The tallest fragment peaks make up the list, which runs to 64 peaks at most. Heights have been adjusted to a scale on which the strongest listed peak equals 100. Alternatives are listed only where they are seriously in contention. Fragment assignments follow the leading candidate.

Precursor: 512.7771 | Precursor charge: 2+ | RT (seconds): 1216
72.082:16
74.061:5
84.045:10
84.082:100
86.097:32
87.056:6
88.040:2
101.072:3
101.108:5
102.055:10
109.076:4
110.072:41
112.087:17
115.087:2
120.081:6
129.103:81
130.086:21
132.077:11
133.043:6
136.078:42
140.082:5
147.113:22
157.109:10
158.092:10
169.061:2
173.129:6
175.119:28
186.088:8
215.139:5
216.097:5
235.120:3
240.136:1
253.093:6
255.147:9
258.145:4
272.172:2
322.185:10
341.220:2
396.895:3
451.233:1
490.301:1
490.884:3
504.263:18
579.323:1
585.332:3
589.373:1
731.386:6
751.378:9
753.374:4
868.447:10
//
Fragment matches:
  110.072 immonium H
  86.097 immonium L/I
  175.119 y1
  504.263 parent-NH3²⁺
  112.087 immonium R-NH3
  158.092 y1-NH3
  157.109 y1-H2O
  868.447 y8
  255.147 y2-NH3
  731.386 y7
  74.061 immonium T
  216.097 TGG internal
  753.374 b7
  272.172 y2
Top hit: RHLMTGGPR
Match probability: 0.95
Calculated mass: 1023.5396 Da
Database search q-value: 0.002
Observed mass: 1023.540 Da

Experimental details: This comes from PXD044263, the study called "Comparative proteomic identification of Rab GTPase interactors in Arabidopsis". Origin (species): Arabidopsis thaliana. The sample: strain: Col-0; material: roots; treatment: naphthyl acetic acid; dose: 5 µM; time: 3 days after treatment (17 days growth); medium: 0.3x Murashige and Skoog, 1% sucrose, liquid; extract: anti-GFP co-immunoprecipitation of crosslinked microsomes. The protein sample was treated with trypsin for digestion. Run on Q Exactive.